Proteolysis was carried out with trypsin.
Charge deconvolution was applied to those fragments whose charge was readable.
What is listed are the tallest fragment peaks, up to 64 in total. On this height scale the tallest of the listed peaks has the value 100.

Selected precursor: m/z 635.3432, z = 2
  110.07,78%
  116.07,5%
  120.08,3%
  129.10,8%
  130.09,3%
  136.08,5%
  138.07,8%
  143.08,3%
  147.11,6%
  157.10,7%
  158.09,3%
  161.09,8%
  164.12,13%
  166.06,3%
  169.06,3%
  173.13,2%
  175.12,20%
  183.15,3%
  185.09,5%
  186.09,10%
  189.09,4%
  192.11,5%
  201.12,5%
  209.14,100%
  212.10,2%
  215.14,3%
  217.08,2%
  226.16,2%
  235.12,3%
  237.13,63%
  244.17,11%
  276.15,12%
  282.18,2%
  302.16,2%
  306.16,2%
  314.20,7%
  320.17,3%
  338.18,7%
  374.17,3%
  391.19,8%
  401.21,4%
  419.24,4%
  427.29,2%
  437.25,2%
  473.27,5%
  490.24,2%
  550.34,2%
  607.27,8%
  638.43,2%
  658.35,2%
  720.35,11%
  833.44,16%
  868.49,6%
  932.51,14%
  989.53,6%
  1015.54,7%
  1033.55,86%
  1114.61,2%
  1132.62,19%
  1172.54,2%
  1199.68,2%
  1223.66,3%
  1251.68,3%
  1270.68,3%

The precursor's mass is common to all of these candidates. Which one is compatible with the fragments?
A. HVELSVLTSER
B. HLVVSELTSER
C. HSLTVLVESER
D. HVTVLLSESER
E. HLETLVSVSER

Which one? D, HVTVLLSESER. b and y ions with a match: 5 for A, 3 for B, 5 for C, 12 for D and 3 for E.

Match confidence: 99%
Ions assigned: y1 +R 175.12 | y3 +SE 391.19 | y5 +SE 607.27 | y6 +L 720.35 | y7 +L 833.44 | y8 +V 932.51 | y9 +T 1033.55 | y10 +V 1132.62 | b2 +HV 237.13 | b3 +T 338.18 | b4 +V 437.25 | b5 +L 550.34 | y1-NH3 158.09 | y3-NH3 374.17 | y9-H2O 1015.54 | y10-H2O 1114.61 | b3-H2O 320.17 | b4-H2O 419.24 | a2 209.14 | VT-CO internal 173.13 | SE-CO internal 189.09 | VT internal 201.12 | SE internal 217.08 | imm. H 110.07